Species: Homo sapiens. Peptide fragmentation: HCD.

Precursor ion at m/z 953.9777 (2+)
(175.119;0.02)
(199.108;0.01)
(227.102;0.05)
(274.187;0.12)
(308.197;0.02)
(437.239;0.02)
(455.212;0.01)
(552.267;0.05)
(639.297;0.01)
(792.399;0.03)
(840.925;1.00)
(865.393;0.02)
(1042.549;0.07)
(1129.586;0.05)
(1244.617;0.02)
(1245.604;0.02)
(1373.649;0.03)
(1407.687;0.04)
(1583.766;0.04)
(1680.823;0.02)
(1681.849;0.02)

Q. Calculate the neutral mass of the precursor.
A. Applying (m/z − 1.00728) × 2 yields 1905.941 Da.

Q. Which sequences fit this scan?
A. PQ(deam)PPIEDSPEVNITDVR (secure, 99%)

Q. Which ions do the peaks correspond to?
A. 175.119 y1 | 274.187 y2 | 1042.549 y9 | 1129.586 y10 | 1244.617 y11 | 1373.649 y12 | 792.399 y14++ | 840.925 y15++ | 227.102 b2 | 865.393 b8 | 199.108 a2 | 308.197 internal PPI | 437.239 internal Q(deam)PPI | 455.212 internal PIED | 552.267 internal PPIED | 639.297 internal PPIEDS

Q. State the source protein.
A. Transketolase-like protein 1 (TKTL1, P51854), residues 260 to 276.